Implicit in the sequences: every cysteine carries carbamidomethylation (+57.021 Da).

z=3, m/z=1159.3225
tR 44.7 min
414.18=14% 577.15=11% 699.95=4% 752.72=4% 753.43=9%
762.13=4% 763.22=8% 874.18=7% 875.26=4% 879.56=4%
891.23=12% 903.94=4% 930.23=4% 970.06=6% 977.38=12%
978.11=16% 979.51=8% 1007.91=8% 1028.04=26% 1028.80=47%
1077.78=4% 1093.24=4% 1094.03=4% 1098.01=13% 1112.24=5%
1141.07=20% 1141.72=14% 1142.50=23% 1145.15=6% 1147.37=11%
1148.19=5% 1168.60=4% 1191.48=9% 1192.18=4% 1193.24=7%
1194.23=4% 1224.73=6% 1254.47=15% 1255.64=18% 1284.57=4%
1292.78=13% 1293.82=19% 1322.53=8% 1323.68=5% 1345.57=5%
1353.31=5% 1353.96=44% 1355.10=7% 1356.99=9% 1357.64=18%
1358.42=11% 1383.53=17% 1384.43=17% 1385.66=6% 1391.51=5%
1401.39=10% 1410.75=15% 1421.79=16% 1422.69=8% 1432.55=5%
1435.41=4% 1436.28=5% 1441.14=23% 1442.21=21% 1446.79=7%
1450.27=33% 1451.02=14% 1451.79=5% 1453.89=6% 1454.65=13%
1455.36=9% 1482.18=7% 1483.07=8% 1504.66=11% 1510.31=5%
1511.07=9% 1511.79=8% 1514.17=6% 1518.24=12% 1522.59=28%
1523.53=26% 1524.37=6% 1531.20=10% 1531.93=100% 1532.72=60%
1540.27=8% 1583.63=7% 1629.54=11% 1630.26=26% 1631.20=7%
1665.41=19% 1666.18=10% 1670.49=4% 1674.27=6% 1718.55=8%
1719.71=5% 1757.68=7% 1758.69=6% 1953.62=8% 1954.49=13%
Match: LAGTILSNPVKVEVTPVSSTVEIIHQSVYPVAK 99%
Elemental formula: C158H263N39O48
Intensity explained: 53%
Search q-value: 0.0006
Protein: ATP-dependent RNA helicase CshA (C8U37_11537, A0A2T5IGJ4)
Protein positions: 195-227
Taxon: Trichococcus patagoniensis
Measured neutral mass: 3474.946 Da
Order taken from the database: L1-A2, G3-I5, P9-V10, P16-V17, T20-V21, S27-V28, P30-V31
Assignments:
y4: 414.18
y5: 577.15
y7: 763.22
y8: 891.23
y9: 1028.80
y11: 1254.47
y12: 1383.53
y14: 1583.63
y16: 1757.68
y16(2+): 879.56
y18(2+): 977.38
y19(2+): 1028.04
y21(2+): 1142.50
y22(2+): 1191.48
y23(2+): 1255.64
y25(2+): 1353.96
y26(2+): 1410.75
y27(2+): 1454.65
y28(2+): 1511.07
y31(3+): 1098.01
b13: 1322.53
b14: 1421.79
b24(2+): 1224.73
b26(2+): 1357.64
b28(2+): 1450.27
b29(2+): 1531.93
b31(2+): 1630.26
b32(2+): 1665.41
b15-H2O: 1504.66
b28-H2O(2+): 1441.14
b15 or b29-H2O(2+): 1522.59
b13 M+1: 1323.68
y12 M+1: 1384.43
b14 M+1: 1422.69
y16 M+1: 1758.69

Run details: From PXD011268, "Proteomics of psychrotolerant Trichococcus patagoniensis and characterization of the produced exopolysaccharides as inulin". Derived from Trichococcus patagoniensis. Experimental condition: strain: DSM 18806T; material: cells; treatment: growth at 0 °C; extract: French press lysate, in-gel tryptic digest; fraction: gel slice c. Protein cleavage by trypsin. For these measurements the instrument was LTQ Orbitrap and fragmentation was done by CID. Fragments were measured at unit resolution, so match them within 0.5 m/z.